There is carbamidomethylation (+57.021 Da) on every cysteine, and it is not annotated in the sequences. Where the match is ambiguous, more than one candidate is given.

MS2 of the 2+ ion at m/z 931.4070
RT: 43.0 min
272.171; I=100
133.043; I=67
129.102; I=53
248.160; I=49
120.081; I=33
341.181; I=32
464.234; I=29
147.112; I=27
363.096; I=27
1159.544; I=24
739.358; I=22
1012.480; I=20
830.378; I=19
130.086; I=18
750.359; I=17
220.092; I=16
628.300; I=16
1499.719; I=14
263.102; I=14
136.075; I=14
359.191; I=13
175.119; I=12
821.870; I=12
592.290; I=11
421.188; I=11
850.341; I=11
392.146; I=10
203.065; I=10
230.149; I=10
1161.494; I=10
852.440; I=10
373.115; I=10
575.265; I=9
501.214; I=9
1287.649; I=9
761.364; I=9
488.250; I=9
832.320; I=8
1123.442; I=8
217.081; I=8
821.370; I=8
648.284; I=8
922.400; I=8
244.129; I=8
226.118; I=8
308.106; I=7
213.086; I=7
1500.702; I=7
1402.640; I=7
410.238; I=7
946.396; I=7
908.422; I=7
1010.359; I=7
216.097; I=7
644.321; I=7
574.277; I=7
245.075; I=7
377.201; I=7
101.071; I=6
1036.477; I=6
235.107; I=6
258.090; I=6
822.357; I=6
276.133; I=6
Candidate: SDCPDKFCLFQSETK
Chance of being right: 0.99
Chemical formula: C79H120N20O28S2; Precursor mass error: -1.5 ppm; Explained intensity: 73%; Bond coverage: 13 of 14; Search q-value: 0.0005; Protein match: Lactotransferrin (LTF, P02788); Residues: 644-658; Taxon: Homo sapiens; Measured neutral mass: 1860.799 Da; Termini: one end was not made by the enzyme; Stretches of unproven order: S1-D2
Assignments:
ion	m/z
y1 +K	147.112
y2 +T	248.160
y3 +E	377.201
y4 +S	464.234
y5 +Q	592.290
y6 +F	739.358
y7 +L	852.440
y8 +C	1012.480
y9 +F	1159.544
y10 +K	1287.649
y10++	644.321
y11 +D	1402.640
y12 +P	1499.719
y12++	750.359
y13++ +C	830.378
b2 +SD	203.065
b3 +C	363.096
b7	850.341
b8 +C	1010.359
b9 +L	1123.442
y1-H2O	129.102
y1-NH3	130.086
y2-H2O	230.149
y3-H2O	359.191
y5-H2O	574.277
y5-NH3	575.265
y13-H2O++	821.370
y13-NH3++	821.870
b7-H2O	832.320
prec-H2O++	922.400
int(PD)	213.086
int(QS)	216.097
int(SE)	217.081
int(DK)	244.129
int(CP)	258.090
int(FQ)	276.133
int(FC)	308.106
int(PDK)	341.181
int(DCP)	373.115
int(FCL)	421.188
int(PDKF)	488.250
int(CPDK)	501.214
int(PDKFCL)	761.364
imm Q	101.071
imm F	120.081
imm C(cam)	133.043

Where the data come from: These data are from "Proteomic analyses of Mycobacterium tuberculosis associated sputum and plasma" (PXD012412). Species listed for the study: Mycobacterium tuberculosis and Homo sapiens. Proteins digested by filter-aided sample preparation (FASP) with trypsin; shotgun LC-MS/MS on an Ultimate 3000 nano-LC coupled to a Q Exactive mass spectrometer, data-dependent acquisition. Sample conditions: extract: FASP tryptic digest. Proteolysis was carried out with trypsin. Acquisition: HCD on Q Exactive.